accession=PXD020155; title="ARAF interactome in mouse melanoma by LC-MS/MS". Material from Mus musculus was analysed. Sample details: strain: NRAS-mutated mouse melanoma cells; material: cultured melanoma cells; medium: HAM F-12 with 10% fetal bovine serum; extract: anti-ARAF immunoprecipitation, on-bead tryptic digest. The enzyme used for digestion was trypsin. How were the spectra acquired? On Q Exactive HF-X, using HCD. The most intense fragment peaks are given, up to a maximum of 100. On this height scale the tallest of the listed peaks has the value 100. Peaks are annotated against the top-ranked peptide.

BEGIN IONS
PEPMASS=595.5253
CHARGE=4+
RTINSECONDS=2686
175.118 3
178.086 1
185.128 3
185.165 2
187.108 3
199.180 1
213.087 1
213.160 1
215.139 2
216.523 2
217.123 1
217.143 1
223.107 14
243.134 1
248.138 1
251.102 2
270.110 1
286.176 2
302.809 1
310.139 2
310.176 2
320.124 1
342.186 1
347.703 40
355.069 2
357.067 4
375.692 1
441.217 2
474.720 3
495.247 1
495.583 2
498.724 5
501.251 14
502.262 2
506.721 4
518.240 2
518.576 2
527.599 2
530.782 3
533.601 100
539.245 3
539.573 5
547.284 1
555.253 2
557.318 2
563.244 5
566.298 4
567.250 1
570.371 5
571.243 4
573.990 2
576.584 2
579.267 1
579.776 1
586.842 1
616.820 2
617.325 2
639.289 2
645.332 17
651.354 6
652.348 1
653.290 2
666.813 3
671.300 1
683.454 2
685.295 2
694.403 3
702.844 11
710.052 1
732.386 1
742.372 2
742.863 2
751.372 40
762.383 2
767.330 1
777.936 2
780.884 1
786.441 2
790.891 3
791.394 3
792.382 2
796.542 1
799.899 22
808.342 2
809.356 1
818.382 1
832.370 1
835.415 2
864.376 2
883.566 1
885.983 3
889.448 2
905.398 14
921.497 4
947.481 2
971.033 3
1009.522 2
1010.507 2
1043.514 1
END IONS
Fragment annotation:
ion	m/z
y2 +YK	310.18
y3 +M	441.22
y5 +PL	651.35
y6 +Q(-nh3)	762.38
y8 +FT	1010.51
y9++ +M(ox)	579.27
b6++	375.69
b8++ +MD	498.72
b9++ +E	563.24
b11++ +PM(ox)	685.30
b13++ +FT	809.36
b7-NH3	864.38
Possible sequences:
#1 RRGHNEMDEPM(ox)FTQ(-nh3)PLMYK (unlikely, 25%)
#2 RRGHNEM(ox)DEPMFTQ(-nh3)PLMYK (unlikely, 15%)
#3 anything else (possible, 60%)
Observed mass: 2378.072 Da